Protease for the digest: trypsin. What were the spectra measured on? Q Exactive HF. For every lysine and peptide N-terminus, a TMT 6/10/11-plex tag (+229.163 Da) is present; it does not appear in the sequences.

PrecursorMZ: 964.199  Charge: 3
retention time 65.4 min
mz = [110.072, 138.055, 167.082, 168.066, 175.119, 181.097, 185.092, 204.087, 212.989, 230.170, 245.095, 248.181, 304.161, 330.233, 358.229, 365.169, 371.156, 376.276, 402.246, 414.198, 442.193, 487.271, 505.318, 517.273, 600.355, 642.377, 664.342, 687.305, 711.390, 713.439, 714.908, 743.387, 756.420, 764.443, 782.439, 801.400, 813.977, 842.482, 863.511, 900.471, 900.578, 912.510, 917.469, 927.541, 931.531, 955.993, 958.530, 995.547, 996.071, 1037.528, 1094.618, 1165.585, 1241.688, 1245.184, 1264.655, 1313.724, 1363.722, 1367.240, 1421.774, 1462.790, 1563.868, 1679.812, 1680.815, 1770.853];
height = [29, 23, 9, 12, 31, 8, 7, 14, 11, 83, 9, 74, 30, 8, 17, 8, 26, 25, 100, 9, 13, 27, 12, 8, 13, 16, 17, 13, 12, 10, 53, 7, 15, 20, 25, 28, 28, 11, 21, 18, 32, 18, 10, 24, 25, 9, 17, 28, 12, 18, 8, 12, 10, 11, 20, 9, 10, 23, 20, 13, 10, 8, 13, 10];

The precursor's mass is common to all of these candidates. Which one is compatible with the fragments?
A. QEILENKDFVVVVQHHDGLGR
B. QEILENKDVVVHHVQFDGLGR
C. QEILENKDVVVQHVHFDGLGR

Option C.

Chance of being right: 0.99
Peak labels: imm(H) at 110.072 | y(1) at 175.119 | intact tag at 230.170 | a(1) at 330.233 | b(1) at 358.229 | y(4) at 402.246 | b(2) at 487.271 | y(5) at 517.273 | b(3) at 600.355 | y(6) at 664.342 | b(4) at 713.439 | b(8)++ at 714.908 | b(9)++ at 764.443 | y(7) at 801.400 | b(10)++ at 813.977 | b(5) at 842.482 | b(11)++ at 863.511 | y(8) at 900.471 | b(12)++ at 927.541 | precursor-NH3+++ at 958.530 | b(13)++ at 996.071 | y(9) at 1037.528 | y(10) at 1165.585 | b(17)++ at 1245.184 | y(11) at 1264.655 | y(12) at 1363.722 | y(13) at 1462.790